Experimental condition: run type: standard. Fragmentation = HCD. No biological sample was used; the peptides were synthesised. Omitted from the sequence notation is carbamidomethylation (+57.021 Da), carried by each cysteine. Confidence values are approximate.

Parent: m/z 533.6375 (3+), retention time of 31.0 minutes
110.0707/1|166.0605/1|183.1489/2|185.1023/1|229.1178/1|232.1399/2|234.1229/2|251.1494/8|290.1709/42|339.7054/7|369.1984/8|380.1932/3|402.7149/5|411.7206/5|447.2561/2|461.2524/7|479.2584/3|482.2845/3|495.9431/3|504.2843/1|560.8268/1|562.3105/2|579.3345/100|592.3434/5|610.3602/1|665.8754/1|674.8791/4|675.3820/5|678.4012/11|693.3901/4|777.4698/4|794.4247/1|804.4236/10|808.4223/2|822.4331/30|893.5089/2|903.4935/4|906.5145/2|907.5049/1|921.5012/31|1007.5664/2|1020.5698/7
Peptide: LHEVLTEVVPIHGR (99%)
Molecular formula: C72H119N21O20
Calculated mass: 1597.8940 Da
Precursor error: -2.1 ppm
Share of listed intensity explained: 96%
Bond coverage: 12 of 13
Measured neutral mass: 1597.891 Da
Peaks accounted for:
  110.0707 immonium H
  185.1023 y3++
  229.1178 int. EV
  232.1399 y2
  251.1494 b2
  290.1709 y5++
  339.7054 y6++
  369.1984 y3
  380.1932 b3
  402.7149 b7-H2O++
  411.7206 b7++
  461.2524 b8++
  479.2584 b4
  482.2845 y4
  495.9431 y13+++
  504.2843 y9++
  560.8268 y10++
  562.3105 y5-NH3
  579.3345 y5
  592.3434 b5
  610.3602 y11++
  665.8754 y12-H2O++
  674.8791 y12++
  675.3820 b6-H2O
  678.4012 y6
  693.3901 b6
  777.4698 y7
  804.4236 b7-H2O
  822.4331 b7
  893.5089 a8
  903.4935 b8-H2O
  906.5145 y8
  921.5012 b8
  1007.5664 y9
  1020.5698 b9